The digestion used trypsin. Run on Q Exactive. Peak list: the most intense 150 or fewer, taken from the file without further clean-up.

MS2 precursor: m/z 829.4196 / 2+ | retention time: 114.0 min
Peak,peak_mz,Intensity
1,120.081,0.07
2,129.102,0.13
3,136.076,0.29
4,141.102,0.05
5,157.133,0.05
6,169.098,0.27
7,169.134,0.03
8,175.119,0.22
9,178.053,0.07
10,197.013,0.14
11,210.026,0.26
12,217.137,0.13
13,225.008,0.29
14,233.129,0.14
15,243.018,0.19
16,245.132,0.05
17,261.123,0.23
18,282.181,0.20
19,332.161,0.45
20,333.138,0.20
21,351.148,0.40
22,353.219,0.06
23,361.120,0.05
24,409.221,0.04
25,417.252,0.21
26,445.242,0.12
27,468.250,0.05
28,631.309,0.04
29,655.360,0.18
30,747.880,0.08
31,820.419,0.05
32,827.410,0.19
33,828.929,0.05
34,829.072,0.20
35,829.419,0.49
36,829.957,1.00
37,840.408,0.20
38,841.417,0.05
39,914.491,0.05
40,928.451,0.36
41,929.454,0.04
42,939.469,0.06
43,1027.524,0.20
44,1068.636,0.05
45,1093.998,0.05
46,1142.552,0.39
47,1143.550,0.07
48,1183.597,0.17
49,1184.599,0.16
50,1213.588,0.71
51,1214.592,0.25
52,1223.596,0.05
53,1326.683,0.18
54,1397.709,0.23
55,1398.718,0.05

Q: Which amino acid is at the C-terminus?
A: Arginine [R].

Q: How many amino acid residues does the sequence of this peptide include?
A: Residue count: 15.

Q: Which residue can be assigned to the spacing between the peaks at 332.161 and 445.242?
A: The gap is 113.081, which matches leucine or isoleucine (L/I), residue mass 113.084.

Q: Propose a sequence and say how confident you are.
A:
1. YPAIADVTGDFVYAR, 0.90

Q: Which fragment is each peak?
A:
120.081	immonium F
136.076	immonium Y
141.102	int. PA-CO
169.098	int. PA
175.119	y1
233.129	a2
261.123	b2
282.181	int. PAI
332.161	b3
353.219	int. PAIA
409.221	y3
417.252	a4
445.242	b4
468.250	int. PAIAD
631.309	b6
655.360	y5
747.880	y14++
820.419	p-H2O++
827.410	y7
829.419	p++
928.451	y8
929.454	y8 isotope
1027.524	y9
1142.552	y10
1143.550	y10 isotope
1213.588	y11
1214.592	y11 isotope
1326.683	y12
1397.709	y13
1398.718	y13 isotope

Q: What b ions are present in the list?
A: b2, b3, b4 and b6.

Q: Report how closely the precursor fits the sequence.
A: The calculated m/z equals 829.4147; accordingly, the error equals +6.0 ppm.

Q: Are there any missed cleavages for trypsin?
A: None were missed.

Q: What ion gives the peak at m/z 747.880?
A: What appears at m/z 747.880 is y14++, namely the last 14 residues (PAIADVTGDFVYAR), charge 2+.